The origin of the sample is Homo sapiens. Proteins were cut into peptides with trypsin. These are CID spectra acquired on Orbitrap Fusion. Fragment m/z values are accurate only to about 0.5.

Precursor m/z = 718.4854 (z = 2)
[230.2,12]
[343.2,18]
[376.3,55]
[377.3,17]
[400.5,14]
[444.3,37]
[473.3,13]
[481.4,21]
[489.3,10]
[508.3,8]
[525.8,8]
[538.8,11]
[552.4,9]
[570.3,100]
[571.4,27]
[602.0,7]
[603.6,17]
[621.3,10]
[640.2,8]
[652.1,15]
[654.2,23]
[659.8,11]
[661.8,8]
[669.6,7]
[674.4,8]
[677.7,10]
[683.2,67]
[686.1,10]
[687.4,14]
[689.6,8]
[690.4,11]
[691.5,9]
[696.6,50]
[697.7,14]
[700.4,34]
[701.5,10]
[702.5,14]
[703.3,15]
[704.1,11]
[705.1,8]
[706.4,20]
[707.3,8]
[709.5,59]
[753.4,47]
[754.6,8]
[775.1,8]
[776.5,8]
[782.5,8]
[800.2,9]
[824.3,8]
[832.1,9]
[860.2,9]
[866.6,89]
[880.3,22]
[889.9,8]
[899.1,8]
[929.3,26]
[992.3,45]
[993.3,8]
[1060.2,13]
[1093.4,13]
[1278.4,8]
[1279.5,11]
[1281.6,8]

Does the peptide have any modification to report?
Yes, the peptide has a TMT 6/10/11-plex tag on the N-terminus and a TMT 6/10/11-plex tag on K9.

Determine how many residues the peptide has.
Residue count: 9.

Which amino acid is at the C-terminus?
Lysine [K].

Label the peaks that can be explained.
- b_1, 343.2
- y_1, 376.3
- y_1 isotope, 377.3
- b_2, 444.3
- y_2, 473.3
- y_3-H2O, 552.4
- y_3, 570.3
- y_3 isotope, 571.4
- b_4, 654.2
- y_4, 683.2
- parent-H2O^2, 709.5
- b_5, 753.4
- b_5 isotope, 754.6
- y_5, 782.5
- b_6, 866.6

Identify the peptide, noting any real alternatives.
[TMT6plex]-LTPLVLPPK[TMT6plex] 99%

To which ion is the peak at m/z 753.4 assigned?
Peak m/z 753.4 -> b_5: the first 5 residues (LTPLV), charge 1+.